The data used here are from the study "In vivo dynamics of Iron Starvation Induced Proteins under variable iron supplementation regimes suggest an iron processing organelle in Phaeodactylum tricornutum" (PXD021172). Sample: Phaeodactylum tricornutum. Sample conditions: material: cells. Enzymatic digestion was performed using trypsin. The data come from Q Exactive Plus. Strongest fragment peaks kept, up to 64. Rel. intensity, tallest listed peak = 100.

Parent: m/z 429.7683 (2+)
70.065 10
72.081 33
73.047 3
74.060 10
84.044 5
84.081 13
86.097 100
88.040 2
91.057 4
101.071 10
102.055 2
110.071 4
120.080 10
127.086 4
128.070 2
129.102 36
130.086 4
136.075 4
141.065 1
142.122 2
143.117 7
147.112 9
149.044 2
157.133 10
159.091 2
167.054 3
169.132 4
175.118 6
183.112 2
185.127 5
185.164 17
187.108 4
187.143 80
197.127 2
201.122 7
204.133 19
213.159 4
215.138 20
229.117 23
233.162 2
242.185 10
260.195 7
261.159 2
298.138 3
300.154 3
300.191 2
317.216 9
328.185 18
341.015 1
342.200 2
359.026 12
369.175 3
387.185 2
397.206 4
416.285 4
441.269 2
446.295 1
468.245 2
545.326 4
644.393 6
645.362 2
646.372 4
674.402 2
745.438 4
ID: LADLSVIK (0.99)
PTMs: none
Formula: C39H71N9O12
Precursor mass error: -0.2 ppm
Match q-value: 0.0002
Taxon: Phaeodactylum tricornutum
Neutral mass: 857.522 Da
Peak assignments: 147.112 is y1, 260.195 is y2, 446.295 is y4, 674.402 is y6, 745.438 is y7, 185.127 is b2, 300.154 is b3, 129.102 is y1-H2O, 130.086 is y1-NH3, 242.185 is y2-H2O, 215.138 is y4-NH3^2, 157.133 is a2, 300.191 is int. LSV, 387.185 is int. ADLS, 72.081 is imm V, 84.081 is imm K-NH3, 86.097 is imm L/I, 88.040 is imm D